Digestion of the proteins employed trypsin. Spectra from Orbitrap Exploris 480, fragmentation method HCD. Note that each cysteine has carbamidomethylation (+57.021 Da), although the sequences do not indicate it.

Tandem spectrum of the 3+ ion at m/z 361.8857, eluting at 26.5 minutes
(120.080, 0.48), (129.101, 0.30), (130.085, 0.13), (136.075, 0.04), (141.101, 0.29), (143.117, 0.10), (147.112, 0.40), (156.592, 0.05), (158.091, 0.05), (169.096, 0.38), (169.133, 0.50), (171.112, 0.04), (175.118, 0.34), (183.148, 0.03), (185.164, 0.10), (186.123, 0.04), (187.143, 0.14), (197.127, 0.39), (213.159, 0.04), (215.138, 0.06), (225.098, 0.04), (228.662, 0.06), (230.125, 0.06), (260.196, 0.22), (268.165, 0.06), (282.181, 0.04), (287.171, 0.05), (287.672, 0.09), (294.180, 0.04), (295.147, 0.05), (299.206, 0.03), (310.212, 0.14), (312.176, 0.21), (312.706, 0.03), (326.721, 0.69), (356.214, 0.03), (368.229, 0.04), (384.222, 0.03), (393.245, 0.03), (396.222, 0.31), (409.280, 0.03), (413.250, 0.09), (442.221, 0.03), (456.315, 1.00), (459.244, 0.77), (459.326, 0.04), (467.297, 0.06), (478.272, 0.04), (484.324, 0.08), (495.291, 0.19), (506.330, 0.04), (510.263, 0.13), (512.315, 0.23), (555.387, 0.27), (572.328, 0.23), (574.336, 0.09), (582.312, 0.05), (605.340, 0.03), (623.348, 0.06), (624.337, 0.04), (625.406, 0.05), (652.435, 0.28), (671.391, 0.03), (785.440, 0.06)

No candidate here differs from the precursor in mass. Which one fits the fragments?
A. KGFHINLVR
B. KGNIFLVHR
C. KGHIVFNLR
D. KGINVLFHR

KGINVLFHR, option D. b and y ion matches: 3 for A, 7 for B, 3 for C and 14 for D.

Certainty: firm, 99%
Interpreted peaks: 459.244 is y3, 120.080 is F immonium, 169.096 is b2-NH3, 175.118 is y1, 396.222 is b4-NH3, 141.101 is b3-H2O(2+), 512.315 is b5, 572.328 is y4, 312.176 is y2, 495.291 is b5-NH3, 143.117 is int(GI-CO), 185.164 is int(VL-CO), 413.250 is b4, 484.324 is a5, 785.440 is y6, 230.125 is y3(2+), 156.592 is y2(2+), 158.091 is y1-NH3, 295.147 is y2-NH3, 625.406 is b6, 478.272 is y8(2+), 282.181 is b3-NH3, 171.112 is int(GI), 186.123 is b2, 213.159 is int(VL), 299.206 is b3, 442.221 is y3-NH3, 384.222 is int(GINV), 671.391 is y5